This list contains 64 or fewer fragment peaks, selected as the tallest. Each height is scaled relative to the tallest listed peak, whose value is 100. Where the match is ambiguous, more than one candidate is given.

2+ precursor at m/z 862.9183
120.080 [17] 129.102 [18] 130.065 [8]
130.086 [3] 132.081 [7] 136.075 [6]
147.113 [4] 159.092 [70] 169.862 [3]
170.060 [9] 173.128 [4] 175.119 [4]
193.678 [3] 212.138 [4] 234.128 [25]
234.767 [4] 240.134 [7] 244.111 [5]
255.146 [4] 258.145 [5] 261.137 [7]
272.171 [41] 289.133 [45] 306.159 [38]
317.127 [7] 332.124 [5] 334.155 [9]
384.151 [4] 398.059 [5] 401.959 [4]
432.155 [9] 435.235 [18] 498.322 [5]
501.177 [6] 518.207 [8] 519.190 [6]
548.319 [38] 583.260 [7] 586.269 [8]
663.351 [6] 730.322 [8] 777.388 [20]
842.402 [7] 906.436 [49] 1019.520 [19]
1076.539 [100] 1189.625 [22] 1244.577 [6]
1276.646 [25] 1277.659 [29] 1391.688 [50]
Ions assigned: 120.080 is imm(F), 136.075 is imm(Y), 159.092 is imm(W), 175.119 is y1, 240.134 is int SLG-H2O, 255.146 is y2-NH3, 258.145 is int SLG, 272.171 is y2, 306.159 is a2, 334.155 is b2, 435.235 is y3, 518.207 is b4-H2O, 548.319 is y4, 663.351 is y5, 777.388 is y6, 906.436 is y7, 1019.520 is y8, 1076.539 is y9, 1189.625 is y10, 1276.646 is y11, 1277.659 is y11 isotope, 1391.688 is y12
Top hit: WFDSLGIENDLYPR - very strong
Modified residues: none
Precursor mass error: +0.8 ppm
From protein: Flavin prenyltransferase UbiX (ubiX, O26011)
Residues: 170-183
Organism: Helicobacter pylori
Neutral mass: 1723.822 Da
Order taken from the database: W1-F2

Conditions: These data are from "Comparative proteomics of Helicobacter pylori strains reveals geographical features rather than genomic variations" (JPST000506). Recorded for this sample: organism: Helicobacter pylori. The proteins were cleaved with trypsin.